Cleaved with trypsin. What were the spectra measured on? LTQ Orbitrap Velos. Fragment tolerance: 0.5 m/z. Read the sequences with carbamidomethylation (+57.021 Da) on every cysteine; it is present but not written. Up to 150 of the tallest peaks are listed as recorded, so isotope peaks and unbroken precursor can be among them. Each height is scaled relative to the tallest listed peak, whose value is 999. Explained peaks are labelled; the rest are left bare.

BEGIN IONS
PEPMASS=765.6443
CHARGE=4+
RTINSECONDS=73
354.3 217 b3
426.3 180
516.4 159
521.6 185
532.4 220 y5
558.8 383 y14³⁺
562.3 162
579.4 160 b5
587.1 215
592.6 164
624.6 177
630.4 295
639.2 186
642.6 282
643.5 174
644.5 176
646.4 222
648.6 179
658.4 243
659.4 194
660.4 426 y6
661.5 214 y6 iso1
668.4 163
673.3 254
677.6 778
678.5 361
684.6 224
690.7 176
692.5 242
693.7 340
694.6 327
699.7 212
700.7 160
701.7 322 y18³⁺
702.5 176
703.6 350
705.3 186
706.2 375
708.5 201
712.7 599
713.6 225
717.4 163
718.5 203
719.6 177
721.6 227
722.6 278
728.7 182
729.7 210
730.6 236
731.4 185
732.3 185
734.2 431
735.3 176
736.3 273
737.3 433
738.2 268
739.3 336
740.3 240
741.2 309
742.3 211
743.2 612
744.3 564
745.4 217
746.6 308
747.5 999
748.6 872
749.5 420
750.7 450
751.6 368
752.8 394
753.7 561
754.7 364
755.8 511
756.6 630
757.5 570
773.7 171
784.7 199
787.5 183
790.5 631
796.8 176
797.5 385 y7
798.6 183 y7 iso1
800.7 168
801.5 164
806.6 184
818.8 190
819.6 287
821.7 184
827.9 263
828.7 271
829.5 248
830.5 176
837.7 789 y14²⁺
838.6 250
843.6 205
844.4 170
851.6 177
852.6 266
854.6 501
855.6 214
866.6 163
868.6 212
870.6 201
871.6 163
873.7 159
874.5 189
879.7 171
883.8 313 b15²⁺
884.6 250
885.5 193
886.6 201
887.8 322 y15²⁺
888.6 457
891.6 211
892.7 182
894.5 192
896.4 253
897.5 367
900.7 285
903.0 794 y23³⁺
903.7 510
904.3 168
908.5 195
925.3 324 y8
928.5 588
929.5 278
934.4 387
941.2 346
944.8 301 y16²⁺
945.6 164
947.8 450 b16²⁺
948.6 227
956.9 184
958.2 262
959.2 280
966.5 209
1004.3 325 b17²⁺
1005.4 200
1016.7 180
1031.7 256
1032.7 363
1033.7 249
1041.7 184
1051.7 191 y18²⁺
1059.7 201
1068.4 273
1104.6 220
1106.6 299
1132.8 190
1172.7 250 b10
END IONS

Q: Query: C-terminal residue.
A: Lysine, symbol K.

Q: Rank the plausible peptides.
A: [-17.0265]-QQNPQLHETLLTHLEQLQQHQGNTIK
Probability correct: 0.99